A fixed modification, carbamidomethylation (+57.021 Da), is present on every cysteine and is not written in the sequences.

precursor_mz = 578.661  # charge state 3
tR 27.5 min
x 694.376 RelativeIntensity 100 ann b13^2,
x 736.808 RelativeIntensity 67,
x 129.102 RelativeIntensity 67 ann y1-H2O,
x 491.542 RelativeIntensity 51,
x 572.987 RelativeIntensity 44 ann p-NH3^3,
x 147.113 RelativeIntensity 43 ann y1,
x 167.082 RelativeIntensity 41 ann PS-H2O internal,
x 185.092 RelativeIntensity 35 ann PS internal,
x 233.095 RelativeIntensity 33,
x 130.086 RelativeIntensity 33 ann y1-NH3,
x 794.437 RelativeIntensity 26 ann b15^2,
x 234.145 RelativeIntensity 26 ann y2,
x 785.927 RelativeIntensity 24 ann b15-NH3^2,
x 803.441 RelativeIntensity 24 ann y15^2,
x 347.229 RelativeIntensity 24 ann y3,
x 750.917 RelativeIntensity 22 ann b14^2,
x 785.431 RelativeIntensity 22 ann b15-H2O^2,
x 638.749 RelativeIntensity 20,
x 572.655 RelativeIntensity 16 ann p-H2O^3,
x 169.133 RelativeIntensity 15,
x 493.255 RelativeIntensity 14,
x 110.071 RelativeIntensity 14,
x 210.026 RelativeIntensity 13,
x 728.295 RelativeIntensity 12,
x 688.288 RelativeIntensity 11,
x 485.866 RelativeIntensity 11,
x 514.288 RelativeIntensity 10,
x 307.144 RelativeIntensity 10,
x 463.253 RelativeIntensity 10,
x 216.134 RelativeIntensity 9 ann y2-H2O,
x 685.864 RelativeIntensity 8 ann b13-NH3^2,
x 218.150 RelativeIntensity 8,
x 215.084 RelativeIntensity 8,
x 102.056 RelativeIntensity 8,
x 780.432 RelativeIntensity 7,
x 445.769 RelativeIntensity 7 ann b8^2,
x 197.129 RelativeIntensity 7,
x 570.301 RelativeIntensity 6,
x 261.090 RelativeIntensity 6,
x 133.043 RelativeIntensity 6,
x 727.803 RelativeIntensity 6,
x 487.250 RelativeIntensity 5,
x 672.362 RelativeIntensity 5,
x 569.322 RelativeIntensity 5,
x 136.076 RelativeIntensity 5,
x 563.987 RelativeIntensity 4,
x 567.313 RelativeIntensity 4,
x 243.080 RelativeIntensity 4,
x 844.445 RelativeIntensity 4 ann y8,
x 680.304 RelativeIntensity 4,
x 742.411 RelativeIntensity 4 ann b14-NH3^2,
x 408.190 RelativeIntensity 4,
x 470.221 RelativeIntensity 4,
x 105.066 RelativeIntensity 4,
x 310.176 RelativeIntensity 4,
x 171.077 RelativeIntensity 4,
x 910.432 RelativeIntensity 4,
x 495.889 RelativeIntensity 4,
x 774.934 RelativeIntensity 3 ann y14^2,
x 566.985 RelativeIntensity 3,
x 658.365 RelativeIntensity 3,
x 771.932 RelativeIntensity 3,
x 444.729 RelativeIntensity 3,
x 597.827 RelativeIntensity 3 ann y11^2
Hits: {"KGPTRPPRPSTPDLSK": "90%"}
Calculated mass: 1732.9584 Da
Intensity explained: 58%
Source protein: WD repeat-containing protein 7 (WDR7, Q9Y4E6)
Protein positions: 916-931

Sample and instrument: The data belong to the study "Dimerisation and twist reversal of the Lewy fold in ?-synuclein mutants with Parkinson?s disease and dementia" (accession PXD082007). This sample is of Homo sapiens origin. Recorded for this sample: material: brain; extract: sarkosyl-insoluble fraction; clinical group: Parkinson's disease; method: label-free LC-MS/MS, Q Exactive Plus. The proteins underwent trypsin digestion. The data were collected using HCD fragmentation.